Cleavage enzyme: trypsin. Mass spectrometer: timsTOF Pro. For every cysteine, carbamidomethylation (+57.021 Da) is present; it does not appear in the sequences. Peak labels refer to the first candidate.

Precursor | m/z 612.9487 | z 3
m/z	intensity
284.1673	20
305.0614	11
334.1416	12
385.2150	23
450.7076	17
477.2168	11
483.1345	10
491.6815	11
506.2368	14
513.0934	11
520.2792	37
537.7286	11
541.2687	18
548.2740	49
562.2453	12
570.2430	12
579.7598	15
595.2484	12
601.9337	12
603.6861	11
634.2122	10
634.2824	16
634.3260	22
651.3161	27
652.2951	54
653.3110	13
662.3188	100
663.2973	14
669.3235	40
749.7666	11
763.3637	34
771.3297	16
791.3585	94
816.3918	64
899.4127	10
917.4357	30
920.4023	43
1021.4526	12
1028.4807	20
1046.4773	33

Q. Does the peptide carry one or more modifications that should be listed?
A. Nope.

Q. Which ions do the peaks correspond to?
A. y2 at 284.1673 | y4 at 541.2687 | y5 at 669.3235 | y6 at 816.3918 | y7 at 917.4357 | y8 at 1046.4773 | b3 at 385.2150 | b4 at 548.2740 | b5 at 662.3188 | b6 at 791.3585 | b7 at 920.4023 | b8 at 1021.4526 | y5-H2O at 651.3161 | y5-NH3 at 652.2951 | y7-NH3++ at 450.7076 | a4 at 520.2792 | a5 at 634.3260 | a6 at 763.3637

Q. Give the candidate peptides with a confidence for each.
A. REVYNEETFQQEHK
Assignment confidence: firm
Alternatives: none in contention

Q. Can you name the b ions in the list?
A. b3, b4, b5, b6, b7 and b8.

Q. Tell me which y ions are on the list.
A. y2, y4, y5, y6, y7 and y8.

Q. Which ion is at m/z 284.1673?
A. m/z 284.1673 = y2; the last 2 residues (HK), charge 1+.

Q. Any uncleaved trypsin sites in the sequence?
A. 1 left uncut: after R1.